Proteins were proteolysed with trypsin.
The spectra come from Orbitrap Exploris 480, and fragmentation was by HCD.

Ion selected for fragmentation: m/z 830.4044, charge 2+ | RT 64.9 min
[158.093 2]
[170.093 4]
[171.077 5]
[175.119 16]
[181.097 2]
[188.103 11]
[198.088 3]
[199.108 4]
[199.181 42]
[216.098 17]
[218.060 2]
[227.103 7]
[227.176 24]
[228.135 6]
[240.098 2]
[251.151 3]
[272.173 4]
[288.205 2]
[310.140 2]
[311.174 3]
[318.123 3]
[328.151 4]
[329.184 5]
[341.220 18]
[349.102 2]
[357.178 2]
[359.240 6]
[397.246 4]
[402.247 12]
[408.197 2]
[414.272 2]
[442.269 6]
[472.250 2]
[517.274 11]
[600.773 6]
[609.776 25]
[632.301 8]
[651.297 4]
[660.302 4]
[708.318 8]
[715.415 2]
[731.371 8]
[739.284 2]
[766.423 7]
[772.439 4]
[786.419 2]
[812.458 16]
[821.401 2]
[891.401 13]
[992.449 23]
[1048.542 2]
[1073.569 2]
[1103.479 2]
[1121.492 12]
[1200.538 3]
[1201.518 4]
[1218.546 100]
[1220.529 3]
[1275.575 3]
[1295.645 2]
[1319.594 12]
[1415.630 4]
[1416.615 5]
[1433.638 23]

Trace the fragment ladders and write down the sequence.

The precursor at m/z 830.4044 with charge 2+ has a neutral mass of 1658.794 Da.

We read the y series from the C-terminus, starting from water plus a proton (19.018):
y1 175.119: +156.101 = R
y2 288.205: +113.086 = L/I
y3 402.247: +114.042 = N
y4 517.274: +115.027 = D
y5 632.301: +115.027 = D
y6 731.371: +99.070 = V
y7 891.401: +160.030 = C(+57.02)
y8 992.449: +101.048 = T
y9 1121.492: +129.043 = E
y10 1218.546: +97.054 = P
y11 1319.594: +101.048 = T
y12 1433.638: +114.044 = N
Final y -> MH+: 226.16 = a gap consistent with L/I + L/I

b series | from N-terminus | start H+ (1.007):
b2 227.176: +226.169 = a gap consistent with L/I + L/I
b3 341.220: +114.044 = N
b4 442.269: +101.049 = T

Together the steps give <gap 226.169>NTPETC[Carbamidomethyl]VDDNLR, with each open stretch written as its mass. L is written for L/I.

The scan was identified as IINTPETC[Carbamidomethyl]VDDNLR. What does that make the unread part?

The gap of 226.169 is II, calculated 226.168.
The peptide's calculated mass is 1658.793 Da.

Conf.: 99%
Marked peaks:
y1-NH3	158.093
y1	175.119
TP-H2O internal	181.097
NT-CO internal	188.103
NT-H2O internal	198.088
TP internal	199.108
a2	199.181
NT internal	216.098
PE internal	227.103
b2	227.176
IN internal	228.135
y2	288.205
TPE-H2O internal	310.140
INT-H2O internal	311.174
TPE internal	328.151
INT internal	329.184
b3	341.220
y3	402.247
a4	414.272
b4	442.269
y4	517.274
y10-H2O++	600.773
y10++	609.776
y5	632.301
y11-H2O++	651.297
y11++	660.302
y12-H2O++	708.318
y6	731.371
parent-H2O++	821.401
y7	891.401
y8	992.449
y9-H2O	1103.479
y9	1121.492
y10-H2O	1200.538
y10-NH3	1201.518
y10	1218.546
y11	1319.594
y12-H2O	1415.630
y12-NH3	1416.615
y12	1433.638